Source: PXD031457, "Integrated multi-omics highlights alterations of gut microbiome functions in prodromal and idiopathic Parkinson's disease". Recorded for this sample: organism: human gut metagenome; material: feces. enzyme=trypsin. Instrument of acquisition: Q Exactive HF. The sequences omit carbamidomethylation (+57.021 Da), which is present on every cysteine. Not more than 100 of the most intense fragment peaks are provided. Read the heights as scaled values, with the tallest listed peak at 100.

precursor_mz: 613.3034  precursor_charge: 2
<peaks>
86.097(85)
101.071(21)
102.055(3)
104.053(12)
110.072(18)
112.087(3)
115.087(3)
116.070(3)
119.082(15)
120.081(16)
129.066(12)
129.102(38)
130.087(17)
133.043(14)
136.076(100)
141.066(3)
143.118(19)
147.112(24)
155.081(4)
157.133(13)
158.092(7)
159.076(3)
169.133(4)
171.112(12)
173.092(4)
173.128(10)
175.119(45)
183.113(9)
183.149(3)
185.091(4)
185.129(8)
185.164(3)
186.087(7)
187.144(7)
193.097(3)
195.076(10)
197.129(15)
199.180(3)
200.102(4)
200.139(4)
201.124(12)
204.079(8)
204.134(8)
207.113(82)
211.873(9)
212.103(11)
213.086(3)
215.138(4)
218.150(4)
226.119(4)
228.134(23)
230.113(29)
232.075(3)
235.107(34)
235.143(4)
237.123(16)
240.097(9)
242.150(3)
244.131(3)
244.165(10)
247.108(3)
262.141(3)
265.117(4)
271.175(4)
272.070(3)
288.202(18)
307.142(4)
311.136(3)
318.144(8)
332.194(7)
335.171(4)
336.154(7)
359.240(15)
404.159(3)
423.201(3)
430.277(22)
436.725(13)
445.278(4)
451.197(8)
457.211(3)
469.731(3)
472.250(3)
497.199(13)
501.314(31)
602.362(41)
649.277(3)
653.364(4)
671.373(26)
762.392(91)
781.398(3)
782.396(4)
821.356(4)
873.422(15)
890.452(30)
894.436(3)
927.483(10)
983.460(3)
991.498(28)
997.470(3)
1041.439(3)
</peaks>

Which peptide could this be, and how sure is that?
AYTQCTAAALR - 0.99

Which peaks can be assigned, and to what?
Imm-L/I	86.097
Imm-Q	101.071
Imm-R-NH3	112.087
Imm-C(cam)	133.043
Imm-Y	136.076
int(TA-H2O)	155.081
int(AL-CO)	157.133
y1-NH3	158.092
int(TA)	173.092
y1	175.119
int(AL)	185.129
a2	207.113
int(TQ-H2O)	212.103
int(TAA-H2O)	226.119
int(TQ)	230.113
b2	235.107
int(YT-CO)	237.123
int(TAA)	244.131
int(YT-H2O)	247.108
int(YT)	265.117
y2-NH3	271.175
y2	288.202
b3-H2O	318.144
b3	336.154
y3	359.240
int(CTAA)	404.159
y4	430.277
y8-H2O 2+	436.725
y5	501.314
y6	602.362
y7	762.392
y8-NH3	873.422
y8	890.452
y9	991.498
Probably mixed in: GLGAGAQPEIGQK (2+), giving y1 147.112, b2 171.112, b3 228.134, y3 332.194, y4 445.278, y6 671.373, y9 927.483